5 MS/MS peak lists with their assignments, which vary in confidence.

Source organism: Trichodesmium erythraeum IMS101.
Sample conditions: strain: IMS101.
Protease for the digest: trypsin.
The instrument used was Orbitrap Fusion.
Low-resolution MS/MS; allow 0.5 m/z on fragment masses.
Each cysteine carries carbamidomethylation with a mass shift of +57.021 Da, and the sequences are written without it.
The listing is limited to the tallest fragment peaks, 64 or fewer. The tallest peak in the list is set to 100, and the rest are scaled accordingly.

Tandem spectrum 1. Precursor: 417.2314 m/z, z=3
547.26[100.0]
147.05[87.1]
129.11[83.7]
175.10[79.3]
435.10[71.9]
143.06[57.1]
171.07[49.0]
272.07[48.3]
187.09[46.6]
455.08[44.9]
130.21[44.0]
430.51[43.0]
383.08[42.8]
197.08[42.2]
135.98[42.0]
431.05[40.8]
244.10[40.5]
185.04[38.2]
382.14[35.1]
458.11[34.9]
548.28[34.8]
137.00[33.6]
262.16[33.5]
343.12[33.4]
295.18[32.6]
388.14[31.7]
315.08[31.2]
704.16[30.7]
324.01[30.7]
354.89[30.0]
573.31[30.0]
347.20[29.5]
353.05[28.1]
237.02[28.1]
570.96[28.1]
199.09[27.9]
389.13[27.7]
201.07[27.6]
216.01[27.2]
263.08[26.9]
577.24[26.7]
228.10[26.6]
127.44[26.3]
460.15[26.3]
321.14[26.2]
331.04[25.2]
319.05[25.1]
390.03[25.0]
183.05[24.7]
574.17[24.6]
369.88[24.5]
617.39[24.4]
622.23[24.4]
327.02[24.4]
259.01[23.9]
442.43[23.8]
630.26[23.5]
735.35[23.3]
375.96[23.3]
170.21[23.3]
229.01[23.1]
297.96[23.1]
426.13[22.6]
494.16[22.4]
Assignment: WM[Oxidation]SRVLELAK with an M+1 precursor
Reliability: more likely than not
Explained peaks:
547.26[100.0] n/a
147.05[87.1] y1
129.11[83.7] y1-18
175.10[79.3] n/a
435.10[71.9] n/a
143.06[57.1] n/a
171.07[49.0] n/a
272.07[48.3] n/a
187.09[46.6] n/a
455.08[44.9] n/a
130.21[44.0] n/a
430.51[43.0] n/a
383.08[42.8] n/a
197.08[42.2] n/a
135.98[42.0] n/a
431.05[40.8] n/a
244.10[40.5] n/a
185.04[38.2] n/a
382.14[35.1] n/a
458.11[34.9] y8^2
548.28[34.8] n/a
137.00[33.6] n/a
262.16[33.5] n/a
343.12[33.4] n/a
295.18[32.6] n/a
388.14[31.7] n/a
315.08[31.2] n/a
704.16[30.7] n/a
324.01[30.7] n/a
354.89[30.0] n/a
573.31[30.0] y5
347.20[29.5] n/a
353.05[28.1] n/a
237.02[28.1] n/a
570.96[28.1] n/a
199.09[27.9] n/a
389.13[27.7] n/a
201.07[27.6] n/a
216.01[27.2] n/a
263.08[26.9] n/a
577.24[26.7] b4
228.10[26.6] n/a
127.44[26.3] n/a
460.15[26.3] y4 or b7^2
321.14[26.2] n/a
331.04[25.2] y3
319.05[25.1] n/a
390.03[25.0] n/a
183.05[24.7] n/a
574.17[24.6] n/a
369.88[24.5] n/a
617.39[24.4] n/a
622.23[24.4] n/a
327.02[24.4] n/a
259.01[23.9] n/a
442.43[23.8] n/a
630.26[23.5] n/a
735.35[23.3] n/a
375.96[23.3] n/a
170.21[23.3] n/a
229.01[23.1] n/a
297.96[23.1] n/a
426.13[22.6] n/a
494.16[22.4] n/a

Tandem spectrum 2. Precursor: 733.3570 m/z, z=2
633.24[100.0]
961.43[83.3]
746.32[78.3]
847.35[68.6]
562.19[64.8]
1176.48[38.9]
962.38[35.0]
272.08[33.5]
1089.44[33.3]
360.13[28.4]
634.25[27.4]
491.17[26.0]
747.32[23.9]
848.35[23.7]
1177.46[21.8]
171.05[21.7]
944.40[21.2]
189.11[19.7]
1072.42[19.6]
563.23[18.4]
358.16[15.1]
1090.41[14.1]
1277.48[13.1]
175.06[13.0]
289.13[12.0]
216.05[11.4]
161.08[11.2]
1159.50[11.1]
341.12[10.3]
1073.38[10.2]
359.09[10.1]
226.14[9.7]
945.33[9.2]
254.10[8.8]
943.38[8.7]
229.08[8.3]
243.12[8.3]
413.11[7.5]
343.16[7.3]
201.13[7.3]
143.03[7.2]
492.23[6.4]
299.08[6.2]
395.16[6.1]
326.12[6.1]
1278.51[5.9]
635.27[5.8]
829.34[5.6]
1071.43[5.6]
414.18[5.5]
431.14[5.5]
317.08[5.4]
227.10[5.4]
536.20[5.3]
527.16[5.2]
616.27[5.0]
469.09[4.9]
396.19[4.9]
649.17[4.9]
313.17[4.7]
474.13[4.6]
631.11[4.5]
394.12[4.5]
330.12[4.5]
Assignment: STTSQNTLAAMANR
Reliability: almost certain
Elemental formula: C57H100N20O23S
Theoretical neutral mass: 1464.6991 Da
Intensity explained: 81%
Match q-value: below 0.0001
Organism: Trichodesmium erythraeum
Explained peaks:
633.24[100.0] y6
961.43[83.3] y9
746.32[78.3] y7
847.35[68.6] y8
562.19[64.8] y5
1176.48[38.9] y11
962.38[35.0] y9 M+1
272.08[33.5] b3-18
1089.44[33.3] y10
360.13[28.4] y3
634.25[27.4] y6 M+1
491.17[26.0] y4
747.32[23.9] y7 M+1
848.35[23.7] y8 M+1
1177.46[21.8] n/a
171.05[21.7] b2-18
944.40[21.2] y9-17
189.11[19.7] b2
1072.42[19.6] y10-17
563.23[18.4] y5 M+1
358.16[15.1] n/a
1090.41[14.1] y10 M+1
1277.48[13.1] y12
175.06[13.0] y1
289.13[12.0] y2
216.05[11.4] n/a
161.08[11.2] a2
1159.50[11.1] b12-18 or y11-17
341.12[10.3] n/a
1073.38[10.2] y10-17 M+1
359.09[10.1] n/a
226.14[9.7] n/a
945.33[9.2] y9-17 M+1
254.10[8.8] n/a
943.38[8.7] y9-18
229.08[8.3] n/a
243.12[8.3] n/a
413.11[7.5] n/a
343.16[7.3] y3-17
201.13[7.3] n/a
143.03[7.2] n/a
492.23[6.4] y4 M+1
299.08[6.2] n/a
395.16[6.1] n/a
326.12[6.1] n/a
1278.51[5.9] y12 M+1
635.27[5.8] n/a
829.34[5.6] y8-18
1071.43[5.6] y10-18
414.18[5.5] n/a
431.14[5.5] n/a
317.08[5.4] n/a
227.10[5.4] n/a
536.20[5.3] y10-18^2
527.16[5.2] n/a
616.27[5.0] y6-17
469.09[4.9] n/a
396.19[4.9] n/a
649.17[4.9] n/a
313.17[4.7] n/a
474.13[4.6] y4-17
631.11[4.5] n/a
394.12[4.5] n/a
330.12[4.5] n/a

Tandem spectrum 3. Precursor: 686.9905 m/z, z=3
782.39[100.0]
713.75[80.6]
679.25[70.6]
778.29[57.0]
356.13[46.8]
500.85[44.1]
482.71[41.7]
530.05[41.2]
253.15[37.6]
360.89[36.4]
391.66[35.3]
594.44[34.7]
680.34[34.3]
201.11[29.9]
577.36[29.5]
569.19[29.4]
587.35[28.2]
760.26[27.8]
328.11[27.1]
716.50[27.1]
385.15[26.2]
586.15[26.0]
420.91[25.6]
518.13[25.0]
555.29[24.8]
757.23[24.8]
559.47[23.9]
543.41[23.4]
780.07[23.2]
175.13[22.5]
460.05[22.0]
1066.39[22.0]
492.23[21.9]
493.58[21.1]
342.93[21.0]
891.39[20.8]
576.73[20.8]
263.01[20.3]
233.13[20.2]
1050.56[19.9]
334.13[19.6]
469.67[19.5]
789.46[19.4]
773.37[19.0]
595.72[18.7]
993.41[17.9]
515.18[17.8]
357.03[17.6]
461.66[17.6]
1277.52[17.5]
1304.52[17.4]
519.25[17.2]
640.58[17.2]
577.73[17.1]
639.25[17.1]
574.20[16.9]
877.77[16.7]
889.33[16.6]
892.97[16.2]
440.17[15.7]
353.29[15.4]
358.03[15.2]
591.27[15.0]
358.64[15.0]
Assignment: LRPYHDPNCQVCGSLSR
Reliability: almost certain
Elemental formula: C85H135N29O27S2
Theoretical neutral mass: 2057.9524 Da
Intensity explained: 33%
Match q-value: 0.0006
Organism: Trichodesmium erythraeum
Explained peaks:
782.39[100.0] b6
713.75[80.6] n/a
679.25[70.6] y6
778.29[57.0] y7
356.13[46.8] n/a
500.85[44.1] n/a
482.71[41.7] n/a
530.05[41.2] b4
253.15[37.6] b2-17
360.89[36.4] n/a
391.66[35.3] b6^2
594.44[34.7] n/a
680.34[34.3] y6 M+1
201.11[29.9] n/a
577.36[29.5] b9^2
569.19[29.4] n/a
587.35[28.2] n/a
760.26[27.8] y7-18
328.11[27.1] n/a
716.50[27.1] n/a
385.15[26.2] n/a
586.15[26.0] n/a
420.91[25.6] n/a
518.13[25.0] n/a
555.29[24.8] n/a
757.23[24.8] n/a
559.47[23.9] n/a
543.41[23.4] n/a
780.07[23.2] n/a
175.13[22.5] y1
460.05[22.0] n/a
1066.39[22.0] y9
492.23[21.9] n/a
493.58[21.1] n/a
342.93[21.0] n/a
891.39[20.8] n/a
576.73[20.8] n/a
263.01[20.3] n/a
233.13[20.2] n/a
1050.56[19.9] n/a
334.13[19.6] b5^2
469.67[19.5] n/a
789.46[19.4] n/a
773.37[19.0] n/a
595.72[18.7] n/a
993.41[17.9] b8
515.18[17.8] n/a
357.03[17.6] n/a
461.66[17.6] n/a
1277.52[17.5] y11
1304.52[17.4] n/a
519.25[17.2] n/a
640.58[17.2] n/a
577.73[17.1] n/a
639.25[17.1] y11^2 or a5
574.20[16.9] n/a
877.77[16.7] n/a
889.33[16.6] n/a
892.97[16.2] n/a
440.17[15.7] b7^2
353.29[15.4] n/a
358.03[15.2] n/a
591.27[15.0] n/a
358.64[15.0] n/a

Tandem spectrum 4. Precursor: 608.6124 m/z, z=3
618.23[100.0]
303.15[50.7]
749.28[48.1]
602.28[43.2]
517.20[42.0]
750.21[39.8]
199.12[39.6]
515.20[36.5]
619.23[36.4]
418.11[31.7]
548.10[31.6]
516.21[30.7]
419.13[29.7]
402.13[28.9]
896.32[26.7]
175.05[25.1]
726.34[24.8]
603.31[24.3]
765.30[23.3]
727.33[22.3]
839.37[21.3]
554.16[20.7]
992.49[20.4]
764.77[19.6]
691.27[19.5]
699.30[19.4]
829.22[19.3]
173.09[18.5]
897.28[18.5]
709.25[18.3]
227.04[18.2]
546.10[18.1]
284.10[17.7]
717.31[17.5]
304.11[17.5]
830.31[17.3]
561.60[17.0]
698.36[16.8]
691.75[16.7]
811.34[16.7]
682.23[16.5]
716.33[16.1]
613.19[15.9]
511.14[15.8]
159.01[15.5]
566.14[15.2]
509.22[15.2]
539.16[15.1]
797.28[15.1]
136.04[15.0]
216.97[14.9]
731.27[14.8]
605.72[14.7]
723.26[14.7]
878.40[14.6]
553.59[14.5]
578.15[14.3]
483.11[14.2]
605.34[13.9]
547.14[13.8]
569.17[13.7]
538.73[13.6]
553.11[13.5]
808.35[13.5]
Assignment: SEGANSPADVFMTVDAGR
Reliability: almost certain
Elemental formula: C75H118N22O29S
Theoretical neutral mass: 1822.8156 Da
Intensity explained: 32%
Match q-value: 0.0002
Organism: Trichodesmium erythraeum
Explained peaks:
618.23[100.0] y6
303.15[50.7] y3
749.28[48.1] y7
602.28[43.2] n/a
517.20[42.0] y5
750.21[39.8] n/a
199.12[39.6] n/a
515.20[36.5] n/a
619.23[36.4] y6 M+1
418.11[31.7] y4
548.10[31.6] n/a
516.21[30.7] n/a
419.13[29.7] n/a
402.13[28.9] n/a
896.32[26.7] y8
175.05[25.1] y1
726.34[24.8] n/a
603.31[24.3] n/a
765.30[23.3] n/a
727.33[22.3] n/a
839.37[21.3] n/a
554.16[20.7] n/a
992.49[20.4] n/a
764.77[19.6] n/a
691.27[19.5] n/a
699.30[19.4] n/a
829.22[19.3] b9
173.09[18.5] n/a
897.28[18.5] y8 M+1
709.25[18.3] n/a
227.04[18.2] n/a
546.10[18.1] b6
284.10[17.7] n/a
717.31[17.5] n/a
304.11[17.5] n/a
830.31[17.3] n/a
561.60[17.0] n/a
698.36[16.8] n/a
691.75[16.7] n/a
811.34[16.7] n/a
682.23[16.5] n/a
716.33[16.1] n/a
613.19[15.9] n/a
511.14[15.8] n/a
159.01[15.5] n/a
566.14[15.2] n/a
509.22[15.2] n/a
539.16[15.1] n/a
797.28[15.1] b16^2
136.04[15.0] n/a
216.97[14.9] b2
731.27[14.8] y7-18 or y14-18^2
605.72[14.7] n/a
723.26[14.7] n/a
878.40[14.6] n/a
553.59[14.5] n/a
578.15[14.3] n/a
483.11[14.2] n/a
605.34[13.9] n/a
547.14[13.8] n/a
569.17[13.7] n/a
538.73[13.6] n/a
553.11[13.5] n/a
808.35[13.5] n/a

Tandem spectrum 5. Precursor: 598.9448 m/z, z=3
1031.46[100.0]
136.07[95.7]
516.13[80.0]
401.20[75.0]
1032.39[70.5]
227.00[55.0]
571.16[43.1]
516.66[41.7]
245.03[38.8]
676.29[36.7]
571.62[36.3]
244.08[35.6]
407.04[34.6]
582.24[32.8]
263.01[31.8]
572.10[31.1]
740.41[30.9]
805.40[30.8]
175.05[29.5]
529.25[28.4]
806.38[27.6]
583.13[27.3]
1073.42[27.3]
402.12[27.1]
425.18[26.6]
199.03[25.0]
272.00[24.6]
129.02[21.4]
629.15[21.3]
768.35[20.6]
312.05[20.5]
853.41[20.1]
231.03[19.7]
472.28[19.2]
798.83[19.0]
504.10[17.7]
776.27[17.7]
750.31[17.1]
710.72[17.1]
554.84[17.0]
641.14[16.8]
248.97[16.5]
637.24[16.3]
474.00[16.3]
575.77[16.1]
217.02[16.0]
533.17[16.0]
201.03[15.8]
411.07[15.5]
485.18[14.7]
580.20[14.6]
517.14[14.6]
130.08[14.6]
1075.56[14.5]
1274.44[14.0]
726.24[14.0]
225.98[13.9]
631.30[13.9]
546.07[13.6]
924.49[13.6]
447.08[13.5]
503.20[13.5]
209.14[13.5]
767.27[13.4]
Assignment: EDIYDQPEEFKPER
Reliability: almost certain
Elemental formula: C79H115N19O29
Theoretical neutral mass: 1793.8108 Da
Intensity explained: 43%
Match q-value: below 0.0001
Organism: Trichodesmium erythraeum
Explained peaks:
1031.46[100.0] y8
136.07[95.7] imm(Y)
516.13[80.0] y8^2
401.20[75.0] y3
1032.39[70.5] y8 M+1
227.00[55.0] b2-18
571.16[43.1] n/a
516.66[41.7] n/a
245.03[38.8] b2
676.29[36.7] y5
571.62[36.3] n/a
244.08[35.6] n/a
407.04[34.6] n/a
582.24[32.8] n/a
263.01[31.8] n/a
572.10[31.1] n/a
740.41[30.9] n/a
805.40[30.8] y6
175.05[29.5] y1
529.25[28.4] y4
806.38[27.6] n/a
583.13[27.3] n/a
1073.42[27.3] n/a
402.12[27.1] y3 M+1
425.18[26.6] n/a
199.03[25.0] n/a
272.00[24.6] n/a
129.02[21.4] n/a
629.15[21.3] n/a
768.35[20.6] n/a
312.05[20.5] n/a
853.41[20.1] n/a
231.03[19.7] n/a
472.28[19.2] n/a
798.83[19.0] n/a
504.10[17.7] n/a
776.27[17.7] y12^2
750.31[17.1] n/a
710.72[17.1] n/a
554.84[17.0] n/a
641.14[16.8] n/a
248.97[16.5] n/a
637.24[16.3] n/a
474.00[16.3] n/a
575.77[16.1] n/a
217.02[16.0] a2
533.17[16.0] n/a
201.03[15.8] y3^2
411.07[15.5] n/a
485.18[14.7] n/a
580.20[14.6] y9^2
517.14[14.6] n/a
130.08[14.6] n/a
1075.56[14.5] n/a
1274.44[14.0] y10
726.24[14.0] n/a
225.98[13.9] n/a
631.30[13.9] n/a
546.07[13.6] n/a
924.49[13.6] n/a
447.08[13.5] n/a
503.20[13.5] b4-18
209.14[13.5] n/a
767.27[13.4] n/a